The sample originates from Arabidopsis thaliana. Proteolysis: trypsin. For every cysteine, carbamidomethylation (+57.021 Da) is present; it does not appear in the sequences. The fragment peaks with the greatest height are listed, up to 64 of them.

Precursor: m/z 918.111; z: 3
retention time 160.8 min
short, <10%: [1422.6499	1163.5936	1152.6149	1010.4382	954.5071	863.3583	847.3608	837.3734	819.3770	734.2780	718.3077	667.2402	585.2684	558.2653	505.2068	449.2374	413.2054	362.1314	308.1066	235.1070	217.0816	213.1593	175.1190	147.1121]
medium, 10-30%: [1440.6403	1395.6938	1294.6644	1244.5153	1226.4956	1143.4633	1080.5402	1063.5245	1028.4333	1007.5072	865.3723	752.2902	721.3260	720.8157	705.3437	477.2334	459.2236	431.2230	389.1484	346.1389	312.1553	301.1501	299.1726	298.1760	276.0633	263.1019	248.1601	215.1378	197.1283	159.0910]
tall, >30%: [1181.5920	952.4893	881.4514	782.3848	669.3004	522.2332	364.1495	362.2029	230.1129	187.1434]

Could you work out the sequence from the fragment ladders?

The 3+ precursor at m/z 918.111 corresponds to a neutral mass of 2751.311 Da.

y series from the C-terminal end, starting value H2O + H+ (19.018):
y1 147.1121: +128.0943 = K
y2 248.1601: +101.0480 = T
y3 362.2029: +114.0428 = N
y4 522.2332: +160.0303 = C(+57.02)
y5 669.3004: +147.0672 = F
y6 782.3848: +113.0844 = L/I
y7 881.4514: +99.0666 = V
y8 952.4893: +71.0379 = A
y9 1080.5402: +128.0509 = Q
y10 1181.5920: +101.0518 = T
Step from the final y ion to the whole peptide (MH+): 1570.73 = a gap, left open

For the b series, read from the N-terminus and start from a proton (1.007):
b2 263.1019: +262.0946 = a gap that fits D + F, or M + M (order open)
b3 364.1495: +101.0476 = T
b4 477.2334: +113.0839 = L/I
b6 752.2902: +275.0568 = a gap that fits C(+57.02) + D (order open)
b7 865.3723: +113.0821 = L/I
b8 1028.4333: +163.0610 = Y
b9 1143.4633: +115.0300 = D
b10 1244.5153: +101.0520 = T

Given the precursor mass, the b ion at 1244.5153 and the y ion at 1181.5920 break bonds that are 327.22 apart: a gap, left open

So far the sequence reads (262.0946 Da)TL(275.0568 Da)LYDT(327.22 Da)TQAVLFCNTK, with masses in place of the unread parts. Each L may be isoleucine.

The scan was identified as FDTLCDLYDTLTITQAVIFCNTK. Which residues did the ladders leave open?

The gap of 262.0946 is FD, calculated 262.095.
The gap of 275.0568 is C[Carbamidomethyl]D, calculated 275.058.
The gap of 327.22 is LTI, calculated 327.216.
Total: 2751.314 Da calculated, 2751.311 Da from the precursor.

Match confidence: 99%
Marked peaks:
147.1121: y1
248.1601: y2
362.2029: y3
522.2332: y4
669.3004: y5
782.3848: y6
881.4514: y7
952.4893: y8
1080.5402: y9
1181.5920: y10
263.1019: b2
364.1495: b3
477.2334: b4
752.2902: b6
865.3723: b7
1028.4333: b8
1143.4633: b9
1244.5153: b10
505.2068: y4-NH3
1063.5245: y9-NH3
1163.5936: y10-H2O
346.1389: b3-H2O
459.2236: b4-H2O
734.2780: b6-H2O
847.3608: b7-H2O
1226.4956: b10-H2O
1440.6403: b12-H2O
235.1070: a2
449.2374: a4
837.3734: a7
187.1434: int(TL-CO)
197.1283: int(TL-H2O)
213.1593: int(VI)
215.1378: int(TL)
217.0816: int(DT)
230.1129: int(TQ)
276.0633: int(CD)
299.1726: int(QAV)
301.1501: int(TQA)
308.1066: int(FC)
389.1484: int(LCD)